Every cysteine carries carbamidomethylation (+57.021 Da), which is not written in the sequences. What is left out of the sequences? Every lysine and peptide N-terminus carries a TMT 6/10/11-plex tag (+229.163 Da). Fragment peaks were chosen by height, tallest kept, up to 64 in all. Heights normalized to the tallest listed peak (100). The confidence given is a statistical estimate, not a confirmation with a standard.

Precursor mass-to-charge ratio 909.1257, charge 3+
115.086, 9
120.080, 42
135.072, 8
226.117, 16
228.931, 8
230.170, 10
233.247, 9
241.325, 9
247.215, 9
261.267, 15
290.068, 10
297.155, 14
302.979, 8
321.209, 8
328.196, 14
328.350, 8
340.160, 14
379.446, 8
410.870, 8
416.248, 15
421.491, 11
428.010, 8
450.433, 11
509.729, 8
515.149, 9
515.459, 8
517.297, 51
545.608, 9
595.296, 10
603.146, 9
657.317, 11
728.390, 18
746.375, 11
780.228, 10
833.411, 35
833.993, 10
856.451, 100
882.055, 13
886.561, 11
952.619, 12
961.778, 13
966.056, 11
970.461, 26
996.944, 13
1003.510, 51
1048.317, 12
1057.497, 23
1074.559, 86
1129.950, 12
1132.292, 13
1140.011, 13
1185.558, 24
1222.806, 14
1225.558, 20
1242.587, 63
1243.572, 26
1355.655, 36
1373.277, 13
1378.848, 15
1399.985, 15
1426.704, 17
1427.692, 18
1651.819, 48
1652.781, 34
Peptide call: WTPGGQFAPQALGQSHSSSVSNPR
Assignment confidence: firm, 99%
Formula: C116[13C]4H182N35[15N]O37 | Monoisotopic mass: 2724.3571 Da | Precursor error: -0.7 ppm | Intensity explained: 59% | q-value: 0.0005 | Species: Mytilus galloprovincialis
Peak annotations: 856.451 (b(6)); 1074.559 (b(8)); 1242.587 (y(12)); 517.297 (b(2)); 1003.510 (b(7)); 1651.819 (y(16)); 120.080 (immonium F); 1355.655 (y(13)); 833.411 (y(8)); 970.461 (y(9)); 1185.558 (y(11)); 1057.497 (y(10)); 1225.558 (y(12)-NH3); 728.390 (b(5)); 1426.704 (y(14)); 226.117 (int. PQ); 416.248 (b(1)); 340.160 (int. PGGQ); 297.155 (int. APQ); 746.375 (y(7)); 230.170 (cleaved tag)

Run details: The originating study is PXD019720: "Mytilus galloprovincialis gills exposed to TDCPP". Sample organism: Mytilus galloprovincialis. Experimental condition: run type: fraction series; material: gills; mixed conditions: control, solvent control (acetone) and TDCPP 10 µg/L at 7 and 28 days; extract: high pH reversed-phase peptide fraction; fraction: fraction 8. The proteins underwent trypsin digestion. Instrument: LTQ Orbitrap Elite.